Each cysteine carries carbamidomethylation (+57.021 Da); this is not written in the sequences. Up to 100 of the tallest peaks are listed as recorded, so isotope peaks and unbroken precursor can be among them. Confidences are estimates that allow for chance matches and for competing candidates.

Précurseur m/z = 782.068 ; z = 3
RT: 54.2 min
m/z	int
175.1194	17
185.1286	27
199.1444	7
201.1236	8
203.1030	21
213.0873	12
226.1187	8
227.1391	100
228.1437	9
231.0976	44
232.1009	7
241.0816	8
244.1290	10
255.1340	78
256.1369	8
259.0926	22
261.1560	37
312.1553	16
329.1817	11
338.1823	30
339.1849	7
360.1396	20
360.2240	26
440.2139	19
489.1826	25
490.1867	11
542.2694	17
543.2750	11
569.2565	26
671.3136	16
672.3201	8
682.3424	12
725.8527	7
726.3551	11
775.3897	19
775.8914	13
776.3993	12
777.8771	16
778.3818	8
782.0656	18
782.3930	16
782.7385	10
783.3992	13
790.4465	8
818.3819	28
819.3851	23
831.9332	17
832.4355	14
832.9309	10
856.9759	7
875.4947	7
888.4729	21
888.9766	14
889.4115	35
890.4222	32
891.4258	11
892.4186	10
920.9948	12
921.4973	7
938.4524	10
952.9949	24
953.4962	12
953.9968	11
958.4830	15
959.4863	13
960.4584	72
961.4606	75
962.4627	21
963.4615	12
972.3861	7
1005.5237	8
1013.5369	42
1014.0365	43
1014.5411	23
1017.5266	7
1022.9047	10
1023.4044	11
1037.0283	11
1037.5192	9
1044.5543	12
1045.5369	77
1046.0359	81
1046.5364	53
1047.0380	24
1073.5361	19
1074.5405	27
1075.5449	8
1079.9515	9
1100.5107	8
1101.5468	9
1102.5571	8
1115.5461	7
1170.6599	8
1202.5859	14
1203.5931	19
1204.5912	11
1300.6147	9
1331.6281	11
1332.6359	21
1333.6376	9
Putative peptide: [Delta:H(2)C(2)]-VEGQELLVMREEDIM[Oxidation]AVVNK (confidence 80%)
What each peak is:
227.1391,a2
228.1437,a2+i
244.1290,y2-NH3
255.1340,b2
256.1369,b2+i
261.1560,y2
312.1553,b3
360.2240,y3
440.2139,b4
569.2565,b5
682.3424,b6
725.8527,y12²⁺
726.3551,y12²⁺+i
775.3897,y13²⁺
775.8914,y13²⁺+i
776.3993,y13²⁺+2i
777.8771,b13²⁺
778.3818,b13²⁺+i
782.0656,p³⁺
782.3930,p³⁺+i
790.4465,y7
831.9332,y14²⁺
832.4355,y14²⁺+i
832.9309,y14²⁺+2i
888.4729,y15²⁺
888.9766,y15²⁺+i
920.9948,y16-CH4SO²⁺
921.4973,y16-CH4SO²⁺+i
952.9949,y16²⁺
953.4962,y16²⁺+i
953.9968,y16²⁺+2i
1013.5369,y18-CH4SO²⁺
1014.0365,y18-CH4SO²⁺+i
1014.5411,y18-CH4SO²⁺+2i
1037.0283,y18-NH3²⁺
1045.5369,y18²⁺
1046.0359,y18²⁺+i
1046.5364,y18²⁺+2i
1047.0380,y18²⁺+3i
1101.5468,y19-NH3²⁺

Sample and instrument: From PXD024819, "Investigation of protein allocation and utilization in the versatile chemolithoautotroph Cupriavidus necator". The sample analysed here came from Cupriavidus necator H16. Conditions of this sample: strain: H16 (DSM 428); genome: GCA_000009285.2; material: whole cells; setting: chemostat steady state; medium: minimal medium, ammonium limitation (fructose carbon source); dilution rate: 0.20 per hour. The digestion used trypsin. These are HCD spectra acquired on Q Exactive HF.